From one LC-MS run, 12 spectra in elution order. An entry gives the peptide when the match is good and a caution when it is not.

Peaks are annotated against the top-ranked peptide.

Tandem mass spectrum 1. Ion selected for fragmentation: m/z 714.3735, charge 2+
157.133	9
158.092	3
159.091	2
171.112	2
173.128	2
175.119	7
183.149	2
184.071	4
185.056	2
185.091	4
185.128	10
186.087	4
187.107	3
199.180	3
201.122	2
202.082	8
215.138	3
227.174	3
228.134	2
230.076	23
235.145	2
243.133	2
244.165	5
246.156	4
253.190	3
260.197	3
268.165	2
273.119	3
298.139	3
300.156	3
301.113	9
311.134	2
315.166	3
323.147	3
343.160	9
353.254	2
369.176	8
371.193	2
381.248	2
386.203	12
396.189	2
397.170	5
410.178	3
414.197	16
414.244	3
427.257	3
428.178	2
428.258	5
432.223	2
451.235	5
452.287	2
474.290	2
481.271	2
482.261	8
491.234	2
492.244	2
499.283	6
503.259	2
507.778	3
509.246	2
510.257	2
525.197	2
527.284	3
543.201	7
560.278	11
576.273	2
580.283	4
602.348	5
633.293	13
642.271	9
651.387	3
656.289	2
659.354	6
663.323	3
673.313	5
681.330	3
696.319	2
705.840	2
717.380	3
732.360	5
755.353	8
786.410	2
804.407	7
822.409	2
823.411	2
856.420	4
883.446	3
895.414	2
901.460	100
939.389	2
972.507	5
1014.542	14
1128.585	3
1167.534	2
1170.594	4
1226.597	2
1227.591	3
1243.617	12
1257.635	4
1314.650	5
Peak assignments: y2 +IK = 260.197 | y4 +DV = 474.290 | y5 +Q = 602.348 | y6 +D = 717.380 | y7 +S = 804.407 | y8 +P = 901.460 | y8++ = 451.235 | y9 +L = 1014.542 | y9++ = 507.778 | y10 +N = 1128.585 | y11 +N[Deamidated] = 1243.617 | y12 +A = 1314.650 | b2 +IA = 185.128 | b3 +N[Deamidated] = 300.156 | b4 +N = 414.197 | b5 +L = 527.284 | y7-H2O = 786.410 | y8-H2O = 883.446 | y11-NH3 = 1226.597 | b4-H2O = 396.189 | b4-NH3 = 397.170 | b5-NH3 = 510.257 | a2 = 157.133 | a4 = 386.203 | a5 = 499.283 | int(PS) = 185.091 | int(N[Deamidated]N-CO) = 202.082 | int(NL) = 228.134 | int(N[Deamidated]N) = 230.076 | int(AN[Deamidated]N) = 301.113 | int(N[Deamidated]NL) = 343.160 | int(PSDQ) = 428.178 | int(PSDQD) = 543.201 | int(PSDQDV) = 642.271 | y11-NH3 13C = 1227.591
Best candidate: IAN[Deamidated]NLPSDQDVIK
Match confidence: 99%

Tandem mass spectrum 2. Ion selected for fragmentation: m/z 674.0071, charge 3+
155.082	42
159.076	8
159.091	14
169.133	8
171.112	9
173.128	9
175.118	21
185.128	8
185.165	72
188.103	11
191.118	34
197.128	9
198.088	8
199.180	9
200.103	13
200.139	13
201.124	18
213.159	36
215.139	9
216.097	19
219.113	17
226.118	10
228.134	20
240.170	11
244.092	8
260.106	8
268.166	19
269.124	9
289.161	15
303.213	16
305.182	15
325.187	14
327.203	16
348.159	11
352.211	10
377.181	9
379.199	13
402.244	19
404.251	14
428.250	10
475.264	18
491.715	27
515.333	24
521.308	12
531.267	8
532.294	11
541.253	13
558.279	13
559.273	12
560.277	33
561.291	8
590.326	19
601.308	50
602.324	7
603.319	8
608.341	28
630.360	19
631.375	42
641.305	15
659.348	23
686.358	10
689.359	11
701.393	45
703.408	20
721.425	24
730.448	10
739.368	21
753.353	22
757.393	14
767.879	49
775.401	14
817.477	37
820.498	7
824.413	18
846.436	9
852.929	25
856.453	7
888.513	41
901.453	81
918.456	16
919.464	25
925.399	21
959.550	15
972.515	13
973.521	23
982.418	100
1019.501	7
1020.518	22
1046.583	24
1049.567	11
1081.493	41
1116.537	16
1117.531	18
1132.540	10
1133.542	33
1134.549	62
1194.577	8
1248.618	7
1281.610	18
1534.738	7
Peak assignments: y2 +RK = 303.213 | y4 +GD = 475.264 | y6 +YD = 753.353 | y6++ = 377.181 | y8 +GD = 925.399 | y9 +G = 982.418 | y9++ = 491.715 | y10 +V = 1081.493 | y10++ = 541.253 | y11 +L = 1194.577 | y12 +S = 1281.610 | y12++ = 641.305 | y14++ +PV = 739.368 | y15 +G = 1534.738 | y15++ = 767.879 | y16++ +I = 824.413 | y17++ +G = 852.929 | y18++ +P = 901.453 | y18+++ = 601.308 | b2 +FA = 219.113 | a2 = 191.118 | int(APG) = 226.118 | int(GIG) = 228.134 | int(PGI) = 268.166 | int(PGIG) = 325.187 | int(LVGG) = 327.203 | int(PGIGPV) = 521.308
Best candidate: FAPGIGPVSLVGGDYDGDRK
Match confidence: 75%
Other possibilities: another sequence or form 25%

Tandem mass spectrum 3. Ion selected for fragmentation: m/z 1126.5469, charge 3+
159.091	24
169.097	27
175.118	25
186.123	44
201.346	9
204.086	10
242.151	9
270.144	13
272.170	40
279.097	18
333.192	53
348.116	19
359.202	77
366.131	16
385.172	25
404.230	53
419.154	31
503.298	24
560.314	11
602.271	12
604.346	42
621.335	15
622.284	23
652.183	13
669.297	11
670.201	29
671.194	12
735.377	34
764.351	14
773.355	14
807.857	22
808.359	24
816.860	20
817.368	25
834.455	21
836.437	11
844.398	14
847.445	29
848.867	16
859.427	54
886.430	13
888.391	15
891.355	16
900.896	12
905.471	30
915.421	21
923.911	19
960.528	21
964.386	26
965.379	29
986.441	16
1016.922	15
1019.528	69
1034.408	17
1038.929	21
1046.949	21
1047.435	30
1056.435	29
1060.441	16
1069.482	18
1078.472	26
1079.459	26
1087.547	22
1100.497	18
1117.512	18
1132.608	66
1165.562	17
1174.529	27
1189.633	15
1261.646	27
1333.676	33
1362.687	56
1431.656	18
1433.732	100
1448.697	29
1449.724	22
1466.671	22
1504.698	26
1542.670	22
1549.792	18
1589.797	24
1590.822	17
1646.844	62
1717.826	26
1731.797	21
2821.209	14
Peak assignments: y1 +R = 175.118 | y2 +P = 272.170 | y3 +S = 359.202 | y5 +YV = 621.335 | y6 +N = 735.377 | y7 +V = 834.455 | y8 +A = 905.471 | y9 +N = 1019.528 | y10 +I = 1132.608 | y11 +E = 1261.646 | y12 +T = 1362.687 | y13 +A = 1433.732 | y15 +GV = 1589.797 | y16 +G = 1646.844 | b8 = 964.386 | b10 +PL = 1174.529 | b13 +GSL = 1431.656 | b14++ +N = 773.355 | b15++ +S = 816.860 | b16 +V = 1731.797 | b14-H2O++ = 764.351 | b15-H2O++ = 807.857 | b15-NH3++ = 808.359 | b15++ 13C = 817.368
Best candidate: SAEYM[Oxidation]TH[Carbamidomethyl]APLGSLNSVGGVATEINAVNYVSPR
Match confidence: 55%
Other possibilities: SAE[Carbamidomethyl]YM[Oxidation]THAPLGSLNSVGGVATEINAVNYVSPR 5%; another sequence or form 40%
The fragments leave the site open.

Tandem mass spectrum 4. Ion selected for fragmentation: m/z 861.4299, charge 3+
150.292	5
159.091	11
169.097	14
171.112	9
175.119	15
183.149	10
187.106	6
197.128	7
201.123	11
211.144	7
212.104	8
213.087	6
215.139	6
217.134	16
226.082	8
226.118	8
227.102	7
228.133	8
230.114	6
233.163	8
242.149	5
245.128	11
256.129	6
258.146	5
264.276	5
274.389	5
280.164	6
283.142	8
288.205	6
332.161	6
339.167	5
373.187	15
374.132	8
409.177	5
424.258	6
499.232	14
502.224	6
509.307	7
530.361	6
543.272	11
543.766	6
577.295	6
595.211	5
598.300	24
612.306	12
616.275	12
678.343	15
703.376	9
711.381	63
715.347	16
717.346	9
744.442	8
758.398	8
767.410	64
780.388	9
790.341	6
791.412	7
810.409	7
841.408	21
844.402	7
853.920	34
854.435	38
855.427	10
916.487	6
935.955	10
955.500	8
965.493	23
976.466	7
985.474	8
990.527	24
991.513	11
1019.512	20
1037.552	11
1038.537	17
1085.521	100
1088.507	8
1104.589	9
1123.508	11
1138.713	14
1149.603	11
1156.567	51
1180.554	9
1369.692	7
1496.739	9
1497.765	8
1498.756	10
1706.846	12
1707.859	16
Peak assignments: y1 +R = 175.119 | y5 = 577.295 | y6 +T = 678.343 | y7 +Y = 841.408 | y9 +PF = 1085.521 | y9++ = 543.272 | y10 +A = 1156.567 | y12 +NV = 1369.692 | y16++ = 935.955 | b4 = 499.232 | b5 +V = 598.300 | b6 +I = 711.381 | b8 +PF = 955.500 | b13 = 1496.739 | y2-NH3 = 245.128 | y3-NH3 = 332.161 | parent-NH3+++ = 855.427 | int(PFQ) = 373.187 | int(PFQEN) = 616.275 | int(PFQENV) = 715.347
Best candidate: VHDFVIPFQENVAPFYTVESSR via the M+1 peak
Match confidence: 99%

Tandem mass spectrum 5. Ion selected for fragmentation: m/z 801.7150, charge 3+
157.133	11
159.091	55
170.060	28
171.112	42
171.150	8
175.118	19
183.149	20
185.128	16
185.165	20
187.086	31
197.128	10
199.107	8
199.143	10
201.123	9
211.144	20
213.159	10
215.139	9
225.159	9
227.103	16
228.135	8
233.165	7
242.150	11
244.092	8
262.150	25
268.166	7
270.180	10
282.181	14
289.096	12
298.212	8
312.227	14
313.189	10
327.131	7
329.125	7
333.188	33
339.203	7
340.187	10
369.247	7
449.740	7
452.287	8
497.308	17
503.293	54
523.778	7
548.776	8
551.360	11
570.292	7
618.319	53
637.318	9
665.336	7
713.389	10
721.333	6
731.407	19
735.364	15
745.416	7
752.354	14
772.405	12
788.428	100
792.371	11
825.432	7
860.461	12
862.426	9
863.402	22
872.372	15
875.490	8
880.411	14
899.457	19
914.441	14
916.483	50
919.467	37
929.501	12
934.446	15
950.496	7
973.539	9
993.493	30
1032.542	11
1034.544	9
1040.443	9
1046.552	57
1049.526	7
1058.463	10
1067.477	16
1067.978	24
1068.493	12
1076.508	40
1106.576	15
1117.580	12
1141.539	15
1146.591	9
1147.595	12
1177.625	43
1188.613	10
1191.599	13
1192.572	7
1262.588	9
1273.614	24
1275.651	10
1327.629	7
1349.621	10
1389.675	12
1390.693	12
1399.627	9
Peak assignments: y1 +R = 175.118 | y2 +S = 262.150 | y3 +A = 333.188 | y5 +GL = 503.293 | y6 +D = 618.319 | y7 +L = 731.407 | y8 +G = 788.428 | y9 +Q = 916.483 | y10 +C[Carbamidomethyl] = 1076.508 | y11 +W = 1262.588 | y12 +S = 1349.621 | y20++ = 1067.477 | b2 +GL = 171.112 | b3 +V = 270.180 | b6 +PLA = 551.360 | b12 = 1141.539 | b13 +W = 1327.629 | y7-H2O = 713.389 | y9-NH3 = 899.457 | y9-H2O++ = 449.740 | y20-H2O++ = 1058.463 | int(LAG) = 242.150 | int(PLA) = 282.181 | int(PLAG) = 339.203 | immonium W = 159.091 | y20++ 13C = 1067.978
Best candidate: GLVPLAGSN[Deamidated]DESWC[Carbamidomethyl]QGLDGLASR
Match confidence: 90%

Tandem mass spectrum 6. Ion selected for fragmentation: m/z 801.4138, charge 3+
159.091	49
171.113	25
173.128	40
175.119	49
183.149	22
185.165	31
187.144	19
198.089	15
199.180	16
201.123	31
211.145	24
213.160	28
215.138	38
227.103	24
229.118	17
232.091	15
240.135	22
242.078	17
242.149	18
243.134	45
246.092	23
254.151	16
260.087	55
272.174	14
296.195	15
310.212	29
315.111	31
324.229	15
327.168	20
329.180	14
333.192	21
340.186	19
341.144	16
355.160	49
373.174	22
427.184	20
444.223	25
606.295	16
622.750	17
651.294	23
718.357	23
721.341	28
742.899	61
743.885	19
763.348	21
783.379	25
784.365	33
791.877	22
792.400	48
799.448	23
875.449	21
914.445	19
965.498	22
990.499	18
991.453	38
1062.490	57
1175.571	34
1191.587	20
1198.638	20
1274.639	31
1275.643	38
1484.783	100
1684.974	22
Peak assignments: y6 = 763.348 | y8 +ID = 991.453 | y9 +A = 1062.490 | y10 +L = 1175.571 | y11 +V = 1274.639 | y13 +PI = 1484.783 | y13++ = 742.899 | y14++ +L = 799.448 | y17++ +NMS = 965.498 | b3 +DGS = 260.087 | b4 +I = 373.174 | b3-H2O = 242.078 | b4-H2O = 355.160 | a3 = 232.091 | int(PIV) = 310.212 | int(LPI) = 324.229 | y11 13C = 1275.643
Best candidate: DGSIVNMSLPIVLAIDDEDKEK via the M+1 peak
Match confidence: 90%

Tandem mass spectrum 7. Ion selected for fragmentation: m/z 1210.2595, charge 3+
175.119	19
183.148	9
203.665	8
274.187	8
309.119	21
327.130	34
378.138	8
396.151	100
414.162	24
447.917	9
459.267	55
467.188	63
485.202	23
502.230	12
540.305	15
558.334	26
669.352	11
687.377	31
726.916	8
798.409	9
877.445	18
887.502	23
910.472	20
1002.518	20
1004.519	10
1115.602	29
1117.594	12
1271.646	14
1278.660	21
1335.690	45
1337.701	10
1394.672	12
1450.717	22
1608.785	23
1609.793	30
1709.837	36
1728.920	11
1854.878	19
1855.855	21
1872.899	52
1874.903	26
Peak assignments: y1 +R = 175.119 | y2 +V = 274.187 | y4 +GQ = 459.267 | y5 +V = 558.334 | y6 +E = 687.377 | y8 +SL = 887.502 | y9 +D = 1002.518 | y10 +L = 1115.602 | y11 +Y = 1278.660 | y12 +G = 1335.690 | y13 +N[Deamidated] = 1450.717 | y15 +GT = 1608.785 | y16 +T = 1709.837 | y17 +Y = 1872.899 | b5 = 502.230 | y17-H2O = 1854.878 | y17-NH3 = 1855.855 | b3-NH3 = 327.130 | b4-NH3 = 414.162 | b5-NH3 = 485.202 | b13-NH3 = 1394.672 | int(PLTVE) = 540.305 | y15 13C = 1609.793
Best candidate: QSQSAPLTVEEQIMTIYTGTN[Deamidated]GYLDSLEVGQVR
Match confidence: 90%

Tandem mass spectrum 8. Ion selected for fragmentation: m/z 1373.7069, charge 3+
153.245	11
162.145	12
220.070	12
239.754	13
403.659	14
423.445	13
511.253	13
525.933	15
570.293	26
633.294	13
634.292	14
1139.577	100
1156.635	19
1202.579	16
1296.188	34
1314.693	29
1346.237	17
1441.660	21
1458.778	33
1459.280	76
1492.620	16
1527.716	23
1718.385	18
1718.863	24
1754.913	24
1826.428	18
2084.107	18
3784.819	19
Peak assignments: y11 = 1139.577 | y11++ = 570.293 | y24++ = 1296.188 | y27++ +PEV = 1458.778 | y31++ = 1718.385 | b12 = 1202.579 | b15 +PEV = 1527.716 | y27++ 13C = 1459.280
Best candidate: LGGAGLDVFENEPEVPEQLFGLENVVLLPHVGSGTVETR via the M+1 peak
Match confidence: 55%
Other possibilities: another sequence or form 45%

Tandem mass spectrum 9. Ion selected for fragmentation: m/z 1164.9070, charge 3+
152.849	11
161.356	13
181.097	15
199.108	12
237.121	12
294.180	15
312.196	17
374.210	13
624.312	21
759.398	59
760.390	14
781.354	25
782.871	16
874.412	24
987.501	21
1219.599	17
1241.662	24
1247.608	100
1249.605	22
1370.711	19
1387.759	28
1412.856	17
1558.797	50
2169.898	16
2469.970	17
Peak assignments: y7 = 759.398 | y8 +D = 874.412 | y9 +L = 987.501 | y11 +PY = 1247.608 | y11++ = 624.312 | y14 +PTL = 1558.797 | b7 = 781.354 | b11 = 1219.599 | int(PT-H2O) = 181.097 | int(PT) = 199.108 | int(LPY) = 374.210
Best candidate: FSN[Deamidated]GFNIPDLISQELGAEPTLPYLDPELTGDK via the M+1 peak
Match confidence: 50%
Other possibilities: FSNGFN[Deamidated]IPDLISQELGAEPTLPYLDPELTGDK via the M+1 peak 10%; another sequence or form 40%

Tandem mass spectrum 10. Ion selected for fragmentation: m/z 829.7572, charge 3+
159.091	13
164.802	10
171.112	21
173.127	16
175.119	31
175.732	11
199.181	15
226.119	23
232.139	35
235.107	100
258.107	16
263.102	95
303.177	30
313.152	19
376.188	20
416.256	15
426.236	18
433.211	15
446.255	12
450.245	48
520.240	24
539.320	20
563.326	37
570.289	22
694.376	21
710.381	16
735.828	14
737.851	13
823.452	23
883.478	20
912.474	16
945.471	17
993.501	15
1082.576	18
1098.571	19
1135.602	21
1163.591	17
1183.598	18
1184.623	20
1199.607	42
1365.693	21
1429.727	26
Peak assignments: y1 +R = 175.119 | y2 +G = 232.139 | y3 +A = 303.177 | y4 +F = 450.245 | y5 +L = 563.326 | y7 +LM[Oxidation] = 823.452 | y10 +STS = 1098.571 | y11 +T = 1199.607 | y13 +MV = 1429.727 | b2 +DF = 263.102 | b3 +I = 376.188 | b4 +G = 433.211 | b5 +S = 520.240 | b9 = 945.471 | y9-H2O = 993.501 | a2 = 235.107 | int(IG) = 171.112 | int(PTN) = 313.152 | int(PTNL) = 426.236 | int(PTNLI) = 539.320
Best candidate: DFIGSPTNLIMVTSTSLM[Oxidation]LFAGR
Match confidence: 95%

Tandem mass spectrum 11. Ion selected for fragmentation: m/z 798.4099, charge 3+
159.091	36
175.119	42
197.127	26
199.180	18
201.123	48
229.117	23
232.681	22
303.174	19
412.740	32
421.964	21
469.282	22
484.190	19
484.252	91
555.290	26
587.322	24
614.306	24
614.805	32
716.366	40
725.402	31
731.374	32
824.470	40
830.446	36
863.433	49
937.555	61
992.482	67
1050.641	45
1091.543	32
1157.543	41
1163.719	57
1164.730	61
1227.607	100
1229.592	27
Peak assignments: y1 +R = 175.119 | y2 +Q = 303.174 | y5 +NAV = 587.322 | y6 +E = 716.366 | y7 +F = 863.433 | y8 +E = 992.482 | y9 +V = 1091.543
Best candidate: GVLDGLGEAAIGTFVEFENAVQR via the M+1 peak
Match confidence: 90%

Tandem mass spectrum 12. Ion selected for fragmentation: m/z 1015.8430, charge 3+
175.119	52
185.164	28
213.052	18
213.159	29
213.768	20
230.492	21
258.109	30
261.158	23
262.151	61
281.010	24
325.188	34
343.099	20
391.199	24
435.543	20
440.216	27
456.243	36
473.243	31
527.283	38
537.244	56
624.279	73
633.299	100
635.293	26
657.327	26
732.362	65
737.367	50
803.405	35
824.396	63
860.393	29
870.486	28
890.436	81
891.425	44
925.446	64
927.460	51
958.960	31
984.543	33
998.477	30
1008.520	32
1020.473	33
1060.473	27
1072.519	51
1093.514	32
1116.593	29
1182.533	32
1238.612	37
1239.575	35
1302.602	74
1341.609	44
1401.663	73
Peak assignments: y1 +R = 175.119 | y5 = 537.244 | y6 +S = 624.279 | y7 +L = 737.367 | y8 +S = 824.396 | y9 +T = 925.446 | y10 +F = 1072.519 | y12 +TE = 1302.602 | y13 +V = 1401.663 | b2 +VI = 213.159 | b4 +QD = 456.243 | b5 +A = 527.283 | a2 = 185.164 | int(DAA) = 258.109
Best candidate: VIQDAASLAMADLATAVVTEFTSLSGTM[Oxidation]GR via the M+3 peak
Match confidence: 90%

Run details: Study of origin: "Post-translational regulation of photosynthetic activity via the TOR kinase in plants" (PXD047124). Sample organism: Nicotiana benthamiana. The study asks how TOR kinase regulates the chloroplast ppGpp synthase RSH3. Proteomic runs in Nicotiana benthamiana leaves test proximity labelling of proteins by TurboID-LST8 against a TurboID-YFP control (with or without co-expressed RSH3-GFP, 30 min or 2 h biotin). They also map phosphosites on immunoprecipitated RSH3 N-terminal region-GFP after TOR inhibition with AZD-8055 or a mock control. Digestion enzyme: trypsin. Note that the data were acquired on Q Exactive with HCD fragmentation.